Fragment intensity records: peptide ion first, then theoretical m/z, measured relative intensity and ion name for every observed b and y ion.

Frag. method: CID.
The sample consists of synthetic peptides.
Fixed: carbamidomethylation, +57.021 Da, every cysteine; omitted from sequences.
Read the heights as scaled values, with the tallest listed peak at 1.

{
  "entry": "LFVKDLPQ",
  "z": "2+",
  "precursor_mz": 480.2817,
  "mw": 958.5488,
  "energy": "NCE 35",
  "mz": [147.076,244.129,244.665,261.160,350.205,357.213,360.228,407.247,423.740,472.240,600.335,603.350,699.404,716.434,813.487,846.472],
  "intensity": [0.040,0.380,0.040,0.400,0.010,0.030,0.070,0.030,0.060,0.120,0.190,0.030,1.000,0.430,0.090,0.050],
  "assignment": ["y1","y2","b4(2+)","b2","y6(2+)","y3","b3","b7(2+)","y7(2+)","y4","y5","b5","y6","b6","b7","y7"]
}

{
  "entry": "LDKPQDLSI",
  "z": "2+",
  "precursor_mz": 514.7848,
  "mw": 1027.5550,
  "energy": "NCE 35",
  "mz": [219.134,227.637,229.118,349.179,357.213,400.729,405.721,447.245,449.237,454.266,458.243,575.304,582.325,672.356,697.352,800.451,810.436,897.468,915.478],
  "intensity": [0.120,0.040,0.080,0.013,0.053,0.067,0.080,0.053,1.000,0.120,0.773,0.040,0.027,0.080,0.040,0.107,0.120,0.147,0.067],
  "assignment": ["y2","b4(2+)","b2","b6(2+)","b3","y7(2+)","b7(2+)","y4","b8(2+)","b4","y8(2+)","y5","b5","y6","b6","y7","b7","b8","y8"]
}

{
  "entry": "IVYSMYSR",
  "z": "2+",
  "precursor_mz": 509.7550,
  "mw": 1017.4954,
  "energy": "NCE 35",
  "mz": [213.160,262.151,376.223,403.679,425.214,463.255,556.255,594.296,643.287,757.359,806.350,905.419],
  "intensity": [0.220,0.020,0.060,0.080,0.090,0.030,0.050,0.040,0.140,0.010,1.000,0.020],
  "assignment": ["b2","y2","b3","y6(2+)","y3","b4","y4","b5","y5","b6","y6","y7"]
}

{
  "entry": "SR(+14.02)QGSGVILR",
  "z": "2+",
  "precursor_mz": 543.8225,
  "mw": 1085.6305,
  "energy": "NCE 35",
  "mz": [175.119,258.156,265.638,288.203,294.148,343.683,351.219,386.215,400.225,401.287,415.248,443.236,456.767,500.355,530.268,557.377,587.290,644.409,686.358,701.430,799.442,829.489,912.526],
  "intensity": [0.360,0.190,0.010,0.120,0.030,0.100,0.010,0.130,0.130,0.210,0.060,0.070,0.050,0.190,0.100,0.140,0.060,0.130,0.460,0.670,0.960,1.000,0.970],
  "assignment": ["y1","b2","b5(2+)","y2","b6(2+)","b7(2+)","y7(2+)","b3","b8(2+)","y3","y8(2+)","b4","b9(2+)","y4","b5","y5","b6","y6","b7","y7","b8","y8","b9"]
}

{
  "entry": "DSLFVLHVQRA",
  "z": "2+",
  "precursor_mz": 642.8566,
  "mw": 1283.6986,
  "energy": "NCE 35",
  "mz": [203.066,246.156,305.675,316.150,362.217,374.215,411.751,456.253,463.219,473.283,485.285,541.827,562.287,585.343,598.333,610.342,675.371,723.426,812.430,822.494,911.499,969.563,1039.557,1082.647],
  "intensity": [0.010,0.050,0.050,0.120,0.080,0.220,0.090,0.020,0.230,0.400,0.330,0.220,0.210,0.320,0.520,0.900,0.080,1.000,0.210,0.510,0.200,0.220,0.090,0.010],
  "assignment": ["b2","y2","y5(2+)","b3","y6(2+)","y3","y7(2+)","b8(2+)","b4","y4","y8(2+)","y9(2+)","b5","y10(2+)","b10(2+)","y5","b6","y6","b7","y7","b8","y8","b9","y9"]
}

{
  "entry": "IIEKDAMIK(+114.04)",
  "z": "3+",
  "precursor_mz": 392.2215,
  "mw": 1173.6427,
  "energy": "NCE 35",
  "mz": [187.624,227.175,242.660,253.144,261.156,300.174,335.692,346.176,356.218,374.240,401.212,410.223,457.754,474.745,484.313,505.280,531.287,576.317,670.377,691.344,801.417],
  "intensity": [0.080,0.320,0.030,0.030,0.620,0.010,0.070,0.010,0.030,0.490,0.110,0.040,0.170,1.000,0.020,0.030,0.800,0.010,0.150,0.010,0.250],
  "assignment": ["y2(2+)","b2","b4(2+)","y3(2+)","y1","b5(2+)","b6(2+)","y5(2+)","b3","y2","b7(2+)","y6(2+)","b8(2+)","y7(2+)","b4","y3","y8(2+)","y4","b6","y5","b7"]
}

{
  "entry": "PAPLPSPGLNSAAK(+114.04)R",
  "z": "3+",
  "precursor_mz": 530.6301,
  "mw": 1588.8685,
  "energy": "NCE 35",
  "mz": [169.097,175.119,266.150,280.169,323.685,379.234,380.707,417.257,437.249,476.287,488.294,514.286,557.802,559.331,563.319,606.328,646.363,662.870,708.386,711.397,717.393,746.915,760.406,830.477,944.520,1027.564],
  "intensity": [0.090,0.020,0.020,0.010,0.030,0.150,0.090,0.060,0.030,0.030,0.190,0.250,0.020,0.130,0.110,0.440,0.110,0.040,0.020,1.000,0.090,0.050,0.100,0.060,0.020,0.010],
  "assignment": ["b2","y1","b3","y4(2+)","y5(2+)","b4","y6(2+)","y2","y7(2+)","b5","y3","y9(2+)","y10(2+)","y4","b6","y11(2+)","y5","y12(2+)","b14(2+)","y13(2+)","b8","y14(2+)","y6","b9","b10","y9"]
}

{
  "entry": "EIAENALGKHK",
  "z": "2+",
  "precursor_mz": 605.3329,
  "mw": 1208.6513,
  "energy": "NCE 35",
  "mz": [243.134,284.172,314.171,384.230,412.267,443.214,448.751,469.288,484.270,532.280,540.812,582.372,628.294,653.409,767.452,896.495,926.494,967.532,1063.553,1080.616],
  "intensity": [0.110,0.110,0.090,0.090,0.080,0.090,0.130,0.070,1.000,0.110,0.320,0.100,0.020,0.010,0.700,0.270,0.110,0.520,0.220,0.020],
  "assignment": ["b2","y2","b3","y7(2+)","y3","b4","y8(2+)","y4","y9(2+)","b10(2+)","y10(2+)","y5","b6","y6","y7","y8","b9","y9","b10","y10"]
}

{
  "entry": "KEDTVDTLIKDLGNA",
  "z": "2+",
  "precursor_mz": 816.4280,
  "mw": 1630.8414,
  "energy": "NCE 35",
  "mz": [258.145,261.119,373.172,374.203,395.185,422.250,451.727,472.774,474.219,489.230,508.269,530.288,572.316,573.288,579.822,617.325,629.830,686.372,688.315,714.883,730.409,752.380,771.904,789.362,843.493,902.447,944.541,1015.531,1059.568,1143.626,1158.636,1258.652,1259.684,1371.737,1374.711,1428.758,1503.754],
  "intensity": [0.050,0.160,0.160,0.230,0.020,0.020,0.020,0.040,0.050,0.090,0.020,0.050,0.070,0.210,0.030,0.720,0.280,0.790,0.670,0.180,0.530,0.140,0.340,0.280,0.220,0.510,0.610,1.000,0.450,0.350,0.130,0.800,0.530,0.360,0.150,0.050,0.130],
  "assignment": ["b2","y3","b3","y4","b7(2+)","y8(2+)","b8(2+)","y9(2+)","b4","y5","b9(2+)","y10(2+)","b10(2+)","b5","y11(2+)","y6","b11(2+)","b12(2+)","b6","b13(2+)","y7","y14(2+)","b14(2+)","b7","y8","b8","y9","b9","y10","b10","y11","b11","y12","b12","y13","b13","y14"]
}

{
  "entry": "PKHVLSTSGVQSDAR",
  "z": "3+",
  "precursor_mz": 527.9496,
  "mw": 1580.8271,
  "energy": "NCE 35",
  "mz": [175.119,224.611,226.155,231.645,246.156,288.640,331.703,338.175,361.183,363.214,366.685,382.227,410.201,425.743,448.215,454.253,460.725,462.282,503.788,560.783,567.817,575.366,576.274,610.318,611.333,662.398,668.846,675.342,678.847,704.365,732.363,742.894,763.446,819.396,850.478,907.500,920.443,1006.568,1007.475],
  "intensity": [0.060,0.010,0.060,0.020,0.520,0.100,0.050,0.040,0.080,0.030,0.030,0.150,0.110,0.170,0.390,0.100,0.090,0.130,1.000,0.080,0.400,0.140,0.850,0.050,0.060,0.070,0.530,0.100,0.100,0.030,0.210,0.040,0.060,0.150,0.050,0.050,0.020,0.060,0.060],
  "assignment": ["y1","y4(2+)","b2","b4(2+)","y2","y5(2+)","b6(2+)","y6(2+)","y3","b3","y7(2+)","b7(2+)","y8(2+)","b8(2+)","y4","b9(2+)","y9(2+)","b4","b10(2+)","y11(2+)","b11(2+)","b5","y5","y12(2+)","b12(2+)","b6","b13(2+)","y6","y13(2+)","b14(2+)","y7","y14(2+)","b7","y8","b8","b9","y9","b10","y10"]
}

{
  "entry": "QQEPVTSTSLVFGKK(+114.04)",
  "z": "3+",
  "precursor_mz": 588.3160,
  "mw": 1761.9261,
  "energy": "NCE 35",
  "mz": [223.640,257.124,261.156,297.174,346.708,386.167,389.251,403.250,446.272,446.766,497.290,540.806,582.288,593.341,640.864,683.336,689.390,692.409,751.896,753.912,770.368,805.493,817.941,871.416,892.525,958.448,1071.532,1170.600],
  "intensity": [0.020,0.020,0.190,0.050,0.050,0.030,0.170,0.040,0.920,0.170,0.050,0.130,0.030,0.540,0.060,0.070,1.000,0.810,0.050,0.290,0.020,0.140,0.020,0.030,0.050,0.060,0.080,0.030],
  "assignment": ["y3(2+)","b2","y1","y4(2+)","y5(2+)","b3","y2","y6(2+)","y3","y7(2+)","y8(2+)","y9(2+)","b5","y4","y11(2+)","b6","y12(2+)","y5","b14(2+)","y13(2+)","b7","y6","y14(2+)","b8","y7","b9","b10","b11"]
}

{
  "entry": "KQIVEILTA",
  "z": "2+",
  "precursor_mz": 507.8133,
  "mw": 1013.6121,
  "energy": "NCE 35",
  "mz": [191.103,304.187,356.224,370.245,412.766,417.271,463.289,469.313,546.313,598.356,645.382,711.440,824.524,925.572],
  "intensity": [0.190,0.070,0.010,0.050,0.100,0.090,1.000,0.110,0.070,0.110,0.030,0.180,0.440,0.020],
  "assignment": ["y2","y3","b6(2+)","b3","b7(2+)","y4","b8(2+)","b4","y5","b5","y6","b6","b7","b8"]
}

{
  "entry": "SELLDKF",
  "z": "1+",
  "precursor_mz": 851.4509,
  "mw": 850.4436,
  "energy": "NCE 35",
  "mz": [294.181,330.166,409.208,443.250,522.292,558.277,635.376,686.372,764.419],
  "intensity": [0.370,0.990,0.480,0.460,0.310,0.980,1.000,0.340,0.030],
  "assignment": ["y2","b3","y3","b4","y4","b5","y5","b6","y6"]
}

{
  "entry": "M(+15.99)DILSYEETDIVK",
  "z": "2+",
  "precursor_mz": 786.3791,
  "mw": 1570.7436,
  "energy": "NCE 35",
  "mz": [246.181,263.070,359.265,376.154,417.216,474.292,489.238,498.748,542.264,575.340,576.270,598.806,655.348,704.383,739.333,833.425,868.376,996.488,997.418,1083.520,1098.466,1196.604,1213.493,1309.689,1326.577,1424.716,1425.645],
  "intensity": [0.030,0.150,0.190,0.720,0.020,0.090,0.190,0.050,0.020,0.090,0.100,0.030,0.060,0.170,0.090,0.340,0.060,0.390,0.160,1.000,0.040,0.760,0.080,0.090,0.040,0.010,0.070],
  "assignment": ["y2","b2","y3","b3","y7(2+)","y4","b4","y8(2+)","y9(2+)","y5","b5","y10(2+)","y11(2+)","y6","b6","y7","b7","y8","b8","y9","b9","y10","b10","y11","b11","y12","b12"]
}